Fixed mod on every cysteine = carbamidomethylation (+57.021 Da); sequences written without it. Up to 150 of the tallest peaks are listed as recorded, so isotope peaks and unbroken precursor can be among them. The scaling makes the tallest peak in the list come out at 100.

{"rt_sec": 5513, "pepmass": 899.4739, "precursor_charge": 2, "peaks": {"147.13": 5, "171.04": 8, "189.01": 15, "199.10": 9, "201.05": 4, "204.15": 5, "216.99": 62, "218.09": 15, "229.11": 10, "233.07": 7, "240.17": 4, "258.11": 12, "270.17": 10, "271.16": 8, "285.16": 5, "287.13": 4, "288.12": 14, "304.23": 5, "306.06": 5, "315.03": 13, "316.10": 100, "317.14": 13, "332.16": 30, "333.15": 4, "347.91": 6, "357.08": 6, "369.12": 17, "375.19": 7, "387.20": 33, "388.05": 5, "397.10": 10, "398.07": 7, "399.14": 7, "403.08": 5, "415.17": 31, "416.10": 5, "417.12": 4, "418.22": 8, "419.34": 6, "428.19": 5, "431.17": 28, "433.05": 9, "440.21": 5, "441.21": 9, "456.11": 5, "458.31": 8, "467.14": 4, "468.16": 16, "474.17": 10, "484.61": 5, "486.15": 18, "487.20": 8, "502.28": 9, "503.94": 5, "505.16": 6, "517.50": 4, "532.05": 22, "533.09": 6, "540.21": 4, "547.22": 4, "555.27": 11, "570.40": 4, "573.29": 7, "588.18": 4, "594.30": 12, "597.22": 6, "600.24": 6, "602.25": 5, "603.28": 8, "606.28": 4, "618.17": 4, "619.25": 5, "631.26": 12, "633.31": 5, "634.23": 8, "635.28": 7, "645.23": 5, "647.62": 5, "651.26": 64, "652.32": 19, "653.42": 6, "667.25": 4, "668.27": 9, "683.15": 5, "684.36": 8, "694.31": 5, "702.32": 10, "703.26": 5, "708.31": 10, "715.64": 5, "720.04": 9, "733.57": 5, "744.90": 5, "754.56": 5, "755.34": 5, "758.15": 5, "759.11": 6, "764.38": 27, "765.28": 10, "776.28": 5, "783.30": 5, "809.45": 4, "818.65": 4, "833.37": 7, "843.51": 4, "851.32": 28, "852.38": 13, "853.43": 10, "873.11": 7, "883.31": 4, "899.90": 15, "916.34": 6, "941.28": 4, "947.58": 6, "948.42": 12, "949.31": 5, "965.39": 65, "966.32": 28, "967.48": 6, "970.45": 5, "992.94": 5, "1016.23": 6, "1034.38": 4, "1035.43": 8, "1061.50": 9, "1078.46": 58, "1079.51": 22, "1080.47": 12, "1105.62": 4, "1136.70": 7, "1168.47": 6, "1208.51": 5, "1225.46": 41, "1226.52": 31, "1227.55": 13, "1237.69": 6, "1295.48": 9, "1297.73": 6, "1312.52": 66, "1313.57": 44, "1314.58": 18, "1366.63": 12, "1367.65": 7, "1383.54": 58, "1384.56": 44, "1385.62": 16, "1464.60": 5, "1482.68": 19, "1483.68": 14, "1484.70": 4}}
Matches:
1. SEVVASFLNSIGYVNAK (99%)
Modified residues: none | Backbone bonds with an ion: 15 of 16 | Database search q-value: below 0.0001 | Source protein: Rhodanese-like protein (HMPREF0389_01399, D6GTG1) | Neutral mass: 1796.933 Da
Matched peaks:
y1+: 147.13
y2+: 218.09
y3+: 332.16
y4+: 431.17
y5+: 594.30
y6+: 651.26
y7+: 764.38
y8+: 851.32
y9+: 965.39
y10+: 1078.46
y11+: 1225.46
y12+: 1312.52
y13+: 1383.54
y14+: 1482.68
b2+: 216.99
b3+: 316.10
b4+: 415.17
b5+: 486.15
b6+: 573.29
b10+: 1034.38
y2-NH3+: 201.05
y3-NH3+: 315.03
y6-H2O+: 633.31
y6-NH3+: 634.23
y9-NH3+: 948.42
y10-NH3+: 1061.50
y11-NH3+: 1208.51
y13-NH3+: 1366.63
y14-H2O+: 1464.60
b4-H2O+: 397.10
b5-H2O+: 468.16
b6-H2O+: 555.27
b7-H2O+: 702.32
a2+: 189.01
a3+: 288.12
a4+: 387.20
b4+ M+1: 416.10
b5+ M+1: 487.20
y6+ M+1: 652.32
y7+ M+1: 765.28
y8+ M+1: 852.38
y9-NH3+ M+1: 949.31
y9+ M+1: 966.32
y10+ M+1: 1079.51
y11+ M+1: 1226.52
y12+ M+1: 1313.57
y13+ M+1: 1384.56
y14+ M+1: 1483.68

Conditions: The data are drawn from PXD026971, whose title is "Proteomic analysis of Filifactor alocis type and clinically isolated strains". Sample source (organism): Filifactor alocis. Recorded for this sample: material: cells; medium: fastidious anaerobe agar; time: 3 days; extract: tryptic digest (PreOmics iST). Protein digestion was performed with trypsin. Data were collected with HCD fragmentation on Orbitrap Fusion. MS2 resolution: low (0.5 m/z tolerance).